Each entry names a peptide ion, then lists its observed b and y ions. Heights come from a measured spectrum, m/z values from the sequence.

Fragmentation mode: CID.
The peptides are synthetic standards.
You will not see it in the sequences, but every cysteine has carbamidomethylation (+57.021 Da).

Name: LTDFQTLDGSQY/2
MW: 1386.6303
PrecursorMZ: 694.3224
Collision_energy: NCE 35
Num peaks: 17
310.140 90 y2
330.166 50 b3
397.172 30 y3
454.193 200 y4
477.234 110 b4
569.220 999 y5
605.293 529 b5
682.304 200 y6
706.341 120 b6
783.352 509 y7
819.425 919 b7
911.411 100 y8
934.452 420 b8
991.473 50 b9
1058.479 40 y9
1078.505 100 b10
1206.564 250 b11

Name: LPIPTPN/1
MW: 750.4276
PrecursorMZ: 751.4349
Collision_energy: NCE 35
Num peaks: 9
230.114 470 y2
324.228 40 b3
331.161 50 y3
421.281 40 b4
428.214 999 y4
522.329 250 b5
541.298 110 y5
619.381 40 b6
638.351 240 y6

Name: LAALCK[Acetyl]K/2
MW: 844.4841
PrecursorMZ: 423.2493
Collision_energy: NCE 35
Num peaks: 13
147.113 10 y1
185.128 330 b2
256.166 140 b3
317.218 20 y2
331.189 140 y5 2+
366.707 30 y6 2+
369.250 70 b4
477.249 290 y3
529.280 10 b5
590.333 230 y4
661.370 999 y5
699.386 30 b6
732.407 130 y6

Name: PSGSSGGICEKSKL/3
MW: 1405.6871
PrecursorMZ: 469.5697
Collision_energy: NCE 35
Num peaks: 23
185.092 50 b2
242.114 10 b3
260.197 20 y2
329.146 30 b4
347.229 30 y3
382.702 110 y6 2+
416.178 20 b5
439.244 40 y7 2+
473.199 20 b6
475.324 30 y4
496.266 40 y9 2+
530.221 80 b7
539.782 70 y10 2+
574.256 30 b12 2+
583.298 90 y11 2+
604.366 80 y5
611.808 490 y12 2+
638.304 170 b13 2+
643.305 50 b8
655.324 999 y13 2+
764.397 140 y6
803.335 10 b9
932.378 10 b10

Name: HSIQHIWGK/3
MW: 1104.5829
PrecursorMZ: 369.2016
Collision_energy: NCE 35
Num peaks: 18
147.113 94 y1
204.134 94 y2
225.098 156 b2
252.152 94 y4 2+
302.154 999 b5 2+
320.682 312 y5 2+
338.182 94 b3
358.696 468 b6 2+
390.214 843 y3
441.253 125 y7 2+
451.735 94 b7 2+
466.241 500 b4
480.246 562 b8 2+
484.769 656 y8 2+
503.298 718 y4
603.300 343 b5
640.357 156 y5
716.384 94 b6

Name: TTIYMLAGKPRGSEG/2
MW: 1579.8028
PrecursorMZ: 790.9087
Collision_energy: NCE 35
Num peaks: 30
316.187 50 b3
349.135 10 y4
365.696 20 y7 2+
429.725 30 y9 2+
479.250 60 b4
486.267 100 y10 2+
490.268 40 b9 2+
505.237 40 y5
538.794 10 b10 2+
551.787 90 y11 2+
602.289 999 y6
610.291 80 b5
616.845 100 b11 2+
633.319 380 y12 2+
645.355 100 b12 2+
689.861 380 y13 2+
723.375 80 b6
730.384 240 y7
740.385 100 y14 2+
753.393 210 b14 2+
787.406 20 y8
794.412 20 b7
851.433 30 b8
858.443 779 y9
971.527 539 y10
979.528 30 b9
1076.581 10 b10
1102.567 300 y11
1265.631 150 y12
1378.715 20 y13

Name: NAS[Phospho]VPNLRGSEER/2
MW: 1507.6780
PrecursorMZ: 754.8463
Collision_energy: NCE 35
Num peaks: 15
304.162 120 y2
520.236 40 y4
529.273 849 y9 2+
549.207 10 b5
577.258 80 y5
578.807 490 y10 2+
662.306 490 y11 2+
663.250 200 b6
697.825 999 y12 2+
733.359 90 y6
846.443 20 y7
932.435 40 b8
1057.538 40 y9
1205.531 30 b11
1334.574 10 b12

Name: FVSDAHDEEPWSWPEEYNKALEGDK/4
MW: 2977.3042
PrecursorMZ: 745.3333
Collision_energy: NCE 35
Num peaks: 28
247.144 30 b2
464.893 10 y12 3+
515.709 20 b9 2+
526.919 20 y13 3+
564.236 40 b10 2+
583.788 10 y10 2+
648.309 20 y11 2+
650.307 420 y16 3+
657.299 50 b6
696.836 290 y12 2+
700.791 50 b12 2+
736.336 40 y18 3+
789.875 120 y13 2+
793.831 30 b13 2+
820.364 20 y20 3+
833.391 230 y14 2+
844.043 90 y21 3+
874.463 10 y8
882.386 40 y22 3+
901.369 10 b8
906.879 30 b15 2+
911.396 999 y23 3+
926.431 60 y15 2+
944.740 90 b24 3+
974.957 120 y16 2+
1030.411 110 b9
1039.479 10 y17 2+
1161.513 20 y19 2+

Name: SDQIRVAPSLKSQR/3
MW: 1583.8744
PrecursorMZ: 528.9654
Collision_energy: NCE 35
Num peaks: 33
175.119 83 y1
203.066 55 b2
259.656 83 y4 2+
300.659 55 b5 2+
303.178 42 y2
316.198 97 y5 2+
331.125 42 b3
350.193 83 b6 2+
359.714 55 y6 2+
385.711 83 b7 2+
390.210 999 y3
408.240 707 y7 2+
434.238 83 b8 2+
444.209 153 b4
477.754 55 b9 2+
493.293 55 y9 2+
518.305 735 y4
571.344 180 y10 2+
598.343 28 b11 2+
600.310 194 b5
627.886 305 y11 2+
631.389 236 y5
641.859 69 b12 2+
691.915 416 y12 2+
699.378 208 b6
705.889 42 b13 2+
718.421 263 y6
749.428 111 y13 2+
770.416 805 b7
815.473 624 y7
886.510 28 y8
954.500 208 b9
1067.584 305 b10

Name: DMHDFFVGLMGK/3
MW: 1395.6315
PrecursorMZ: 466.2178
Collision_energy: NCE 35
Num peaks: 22
204.134 20 y2
224.633 10 y4 2+
253.144 50 y5 2+
302.678 180 y6 2+
335.175 120 y3
376.212 40 y7 2+
384.134 20 b3
397.152 220 b6 2+
446.687 859 b7 2+
448.259 240 y4
475.197 30 b8 2+
505.280 999 y5
507.260 50 y9 2+
531.739 60 b9 2+
575.789 10 y10 2+
597.260 60 b10 2+
604.349 240 y6
625.770 20 b11 2+
646.229 50 b5
793.297 310 b6
892.366 50 b7
949.387 10 b8

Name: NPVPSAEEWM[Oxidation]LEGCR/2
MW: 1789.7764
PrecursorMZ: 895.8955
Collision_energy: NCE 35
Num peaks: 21
311.171 180 b3
392.171 70 y3
521.214 40 y4
634.298 50 y5
695.336 10 b7
740.813 420 y12 2+
781.333 50 y6
790.348 310 y13 2+
824.378 20 b8
838.874 80 y14 2+
967.412 60 y7
1010.458 10 b9
1096.455 40 y8
1157.493 20 b10
1225.498 50 y9
1270.577 20 b11
1296.535 20 y10
1383.567 40 y11
1399.620 30 b12
1480.620 999 y12
1579.688 20 y13

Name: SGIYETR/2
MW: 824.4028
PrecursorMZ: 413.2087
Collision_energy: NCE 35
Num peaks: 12
145.061 20 b2
175.119 20 y1
258.145 290 b3
276.167 100 y2
341.182 360 y5 2+
369.693 20 y6 2+
405.209 220 y3
421.208 40 b4
550.251 50 b5
568.273 999 y4
681.357 90 y5
738.378 20 y6

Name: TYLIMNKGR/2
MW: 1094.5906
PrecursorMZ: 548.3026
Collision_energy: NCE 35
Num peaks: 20
175.119 260 y1
232.140 55 y2
237.643 82 y4 2+
265.118 479 b2
303.163 110 y5 2+
360.235 301 y3
378.202 397 b3
416.247 999 y7 2+
432.736 150 b7 2+
461.247 123 b8 2+
474.278 520 y4
491.286 342 b4
497.779 233 y8 2+
605.319 807 y5
622.327 150 b5
718.403 890 y6
736.370 150 b6
831.487 643 y7
864.465 55 b7
921.486 123 b8

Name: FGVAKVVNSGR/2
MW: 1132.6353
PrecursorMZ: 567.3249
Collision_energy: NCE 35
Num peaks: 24
175.119 20 y1
205.097 70 b2
232.140 10 y2
301.687 10 b6 2+
304.166 200 b3
319.172 40 y3
375.203 180 b4
380.227 130 y7 2+
415.746 270 y8 2+
433.215 190 y4
465.280 170 y9 2+
493.791 180 y10 2+
503.298 120 b5
532.284 679 y5
602.366 260 b6
631.352 999 y6
701.434 130 b7
759.447 500 y7
815.477 30 b8
830.484 290 y8
902.509 30 b9
929.553 10 y9
959.531 20 b10
986.574 20 y10